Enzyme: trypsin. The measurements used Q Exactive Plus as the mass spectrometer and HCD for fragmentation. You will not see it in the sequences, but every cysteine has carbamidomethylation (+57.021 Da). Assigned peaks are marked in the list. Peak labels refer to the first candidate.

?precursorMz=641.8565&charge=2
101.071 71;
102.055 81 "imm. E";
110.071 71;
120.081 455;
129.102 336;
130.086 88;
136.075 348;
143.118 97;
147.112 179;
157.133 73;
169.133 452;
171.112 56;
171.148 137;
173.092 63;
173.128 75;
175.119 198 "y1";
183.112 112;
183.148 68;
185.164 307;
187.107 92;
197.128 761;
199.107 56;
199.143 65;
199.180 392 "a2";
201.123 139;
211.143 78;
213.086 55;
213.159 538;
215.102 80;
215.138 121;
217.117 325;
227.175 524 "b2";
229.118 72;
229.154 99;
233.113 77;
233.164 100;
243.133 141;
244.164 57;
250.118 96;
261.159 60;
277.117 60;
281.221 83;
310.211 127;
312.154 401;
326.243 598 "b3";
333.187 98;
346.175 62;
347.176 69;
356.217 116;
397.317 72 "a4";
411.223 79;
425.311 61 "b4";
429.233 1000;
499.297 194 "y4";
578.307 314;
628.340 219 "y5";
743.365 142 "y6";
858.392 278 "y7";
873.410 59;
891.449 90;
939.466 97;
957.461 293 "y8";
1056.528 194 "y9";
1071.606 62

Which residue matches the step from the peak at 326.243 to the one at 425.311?
The difference is 99.068, which corresponds to valine (V), residue mass 99.068.

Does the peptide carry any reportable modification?
No modifications to list.

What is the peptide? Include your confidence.
LLVVDDEPNIR - firm

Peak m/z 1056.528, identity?
m/z: 1056.528 | Ion: y9 | Description: the last 9 residues (VVDDEPNIR), charge 1+

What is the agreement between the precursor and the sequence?
m/z (calc) = 641.8537; error = +4.3 ppm.

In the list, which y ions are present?
y1, y4, y5, y6, y7, y8 and y9.

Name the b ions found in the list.
b2, b3 and b4.